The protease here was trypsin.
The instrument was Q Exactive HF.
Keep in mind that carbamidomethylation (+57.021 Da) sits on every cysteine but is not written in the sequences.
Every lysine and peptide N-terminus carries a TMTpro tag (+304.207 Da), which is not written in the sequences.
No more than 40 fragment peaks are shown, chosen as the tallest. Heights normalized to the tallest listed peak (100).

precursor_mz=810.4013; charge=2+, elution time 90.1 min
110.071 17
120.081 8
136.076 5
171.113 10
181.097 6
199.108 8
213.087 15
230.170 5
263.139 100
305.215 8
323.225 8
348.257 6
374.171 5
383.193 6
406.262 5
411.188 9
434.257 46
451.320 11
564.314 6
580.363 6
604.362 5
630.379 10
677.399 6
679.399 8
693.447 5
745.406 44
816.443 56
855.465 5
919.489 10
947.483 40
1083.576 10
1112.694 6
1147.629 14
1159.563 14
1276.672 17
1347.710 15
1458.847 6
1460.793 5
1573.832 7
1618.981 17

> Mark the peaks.
y2: 263.139
b1: 434.257
b3: 630.379
b4: 745.406
b5: 816.443
b6: 947.483
b8: 1159.563
a1: 406.262
a6: 919.489
internal-PT-CO: 171.113
internal-PT-H2O: 181.097
internal-PT: 199.108
internal-PD: 213.087
internal-PVDA: 383.193
internal-PDPT: 411.188
imm(F): 120.081
tag ion: 305.215

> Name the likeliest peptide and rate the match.
EPVDAMPDPTPF [near certain, 99%]

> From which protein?
Coiled-coil domain containing 92 (Ccdc92, A0ABK0LGU1), residues 218 to 229.

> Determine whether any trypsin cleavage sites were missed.
Missed cleavages: none.

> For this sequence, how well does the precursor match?
The computed m/z is 810.4010; the error is therefore +0.4 ppm.